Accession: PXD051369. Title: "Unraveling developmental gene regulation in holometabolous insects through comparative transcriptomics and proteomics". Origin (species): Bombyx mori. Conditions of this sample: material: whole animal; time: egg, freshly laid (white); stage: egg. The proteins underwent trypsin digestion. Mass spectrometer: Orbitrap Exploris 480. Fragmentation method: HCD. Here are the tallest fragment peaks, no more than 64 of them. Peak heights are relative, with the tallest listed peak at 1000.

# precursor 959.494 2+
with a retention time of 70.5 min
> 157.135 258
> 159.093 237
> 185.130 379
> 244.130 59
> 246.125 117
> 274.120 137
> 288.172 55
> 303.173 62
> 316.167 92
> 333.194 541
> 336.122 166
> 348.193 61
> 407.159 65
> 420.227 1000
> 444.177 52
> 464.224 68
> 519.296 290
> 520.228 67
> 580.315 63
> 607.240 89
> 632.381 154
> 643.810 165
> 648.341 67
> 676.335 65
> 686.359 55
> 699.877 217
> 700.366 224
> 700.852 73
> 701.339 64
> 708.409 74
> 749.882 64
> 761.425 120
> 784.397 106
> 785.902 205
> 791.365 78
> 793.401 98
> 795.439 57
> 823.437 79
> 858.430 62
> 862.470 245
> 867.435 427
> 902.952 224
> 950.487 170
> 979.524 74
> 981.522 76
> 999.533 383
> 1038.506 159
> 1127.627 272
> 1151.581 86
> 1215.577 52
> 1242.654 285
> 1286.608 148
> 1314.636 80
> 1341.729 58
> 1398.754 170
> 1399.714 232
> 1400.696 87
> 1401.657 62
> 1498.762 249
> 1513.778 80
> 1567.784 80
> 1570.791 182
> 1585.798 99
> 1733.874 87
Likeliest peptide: IAYGDGVDKHTELVSWK, confident, 99%
Molecular formula: C87H132N22O27
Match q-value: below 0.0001
Observed mass: 1916.973 Da
Residues the ladder does not order: W16-K17
Peaks accounted for: a2 = 157.135; imm. W = 159.093; b2 = 185.130; internal DK = 244.130; internal SW-CO = 246.125; internal SW = 274.120; y2-NH3 = 316.167; y2 = 333.194; internal YGD = 336.122; b3 = 348.193; internal AYGD = 407.159; y3 = 420.227; y4 = 519.296; y5 = 632.381; b12++ = 643.810; a7 = 648.341; b7 = 676.335; y12++ = 699.877; b14++ = 749.882; y6 = 761.425; b15-H2O++ = 784.397; y14++ = 785.902; b8 = 791.365; b15++ = 793.401; y15-H2O++ = 858.430; y7 = 862.470; y15++ = 867.435; y16++ = 902.952; p-H2O++ = 950.487; y8-H2O = 981.522; y8 = 999.533; b10-H2O = 1038.506; y9 = 1127.627; y10 = 1242.654; b12 = 1286.608; y11 = 1341.729; y12 = 1398.754; b14 = 1498.762; y13 = 1513.778; b15-H2O = 1567.784; y14 = 1570.791; b15 = 1585.798; y15 = 1733.874